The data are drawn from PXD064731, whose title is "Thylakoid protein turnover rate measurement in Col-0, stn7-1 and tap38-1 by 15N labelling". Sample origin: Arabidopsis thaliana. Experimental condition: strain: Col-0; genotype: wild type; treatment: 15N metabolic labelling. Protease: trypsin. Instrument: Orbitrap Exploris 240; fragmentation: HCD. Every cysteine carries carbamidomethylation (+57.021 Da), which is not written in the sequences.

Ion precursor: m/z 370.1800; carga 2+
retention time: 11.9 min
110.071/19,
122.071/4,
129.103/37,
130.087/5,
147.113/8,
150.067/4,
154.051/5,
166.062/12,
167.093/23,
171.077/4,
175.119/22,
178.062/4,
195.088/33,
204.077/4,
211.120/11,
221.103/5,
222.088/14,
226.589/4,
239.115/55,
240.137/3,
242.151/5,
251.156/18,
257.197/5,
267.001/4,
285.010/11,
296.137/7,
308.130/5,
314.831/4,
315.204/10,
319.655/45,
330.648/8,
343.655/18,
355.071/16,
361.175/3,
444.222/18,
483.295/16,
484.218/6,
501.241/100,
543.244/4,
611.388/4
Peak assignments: y1 = 175.119 | y4 = 444.222 | y5 = 501.241 | y6 2+ = 319.655 | b2 = 239.115 | b3 = 296.137 | y5-NH3 = 484.218 | b2-H2O = 221.103 | a2 = 211.120 | p-H2O 2+ = 361.175 | int(HG-CO) = 167.093 | int(HG) = 195.088 | Imm-H = 110.071
Candidate: THGPGDR
Certainty: 0.99
Competing matches: n/a
PTMs: none
Share of listed intensity explained: 60%